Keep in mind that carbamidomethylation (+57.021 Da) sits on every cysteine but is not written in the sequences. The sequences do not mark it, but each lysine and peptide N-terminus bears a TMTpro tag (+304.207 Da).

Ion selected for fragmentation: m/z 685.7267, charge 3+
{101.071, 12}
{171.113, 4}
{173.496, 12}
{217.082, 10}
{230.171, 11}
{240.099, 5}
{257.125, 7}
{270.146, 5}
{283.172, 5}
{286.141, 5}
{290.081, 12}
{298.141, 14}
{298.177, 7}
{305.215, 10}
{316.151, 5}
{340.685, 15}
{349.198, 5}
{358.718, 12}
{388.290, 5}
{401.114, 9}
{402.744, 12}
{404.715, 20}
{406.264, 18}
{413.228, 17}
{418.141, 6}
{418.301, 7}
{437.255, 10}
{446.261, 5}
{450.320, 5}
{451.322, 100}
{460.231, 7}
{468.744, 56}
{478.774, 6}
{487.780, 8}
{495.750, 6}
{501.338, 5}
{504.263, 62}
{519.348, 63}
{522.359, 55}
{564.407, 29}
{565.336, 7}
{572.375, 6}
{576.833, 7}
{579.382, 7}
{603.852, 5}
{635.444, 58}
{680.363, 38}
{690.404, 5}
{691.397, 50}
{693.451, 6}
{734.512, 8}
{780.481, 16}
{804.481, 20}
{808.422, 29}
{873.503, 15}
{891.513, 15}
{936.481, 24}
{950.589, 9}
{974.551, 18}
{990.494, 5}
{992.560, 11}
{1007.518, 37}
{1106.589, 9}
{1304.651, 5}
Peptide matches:
#1 IM(+15.99)LGDEAALLEQK (probable, 90%)
Theoretical neutral mass: 2054.1579 Da
Explained intensity: 26%
Bond coverage: 4 of 12
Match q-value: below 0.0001
Protein: Nuclear pore complex protein Nup85 (Nup85, Q8R480)
Protein positions: 286-298
Order not shown by the fragments: L3-E11
Assigned peaks: {"Q immonium": 101.071, "internal-LGD": 286.141, "cleaved tag": 305.215, "y4-NH3(2+)": 402.744, "b1": 418.301, "y1": 451.322, "b2-CH4SO": 501.338, "b2": 565.336, "y2": 579.382, "y10-H2O(2+)": 680.363, "y3-H2O": 690.404, "y3-NH3": 691.397, "y4-NH3": 804.481}

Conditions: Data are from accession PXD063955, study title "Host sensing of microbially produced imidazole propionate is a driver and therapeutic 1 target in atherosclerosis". Derived from Mus musculus. Proteins were proteolysed with trypsin. Precursors were fragmented using HCD; instrument: Orbitrap Fusion.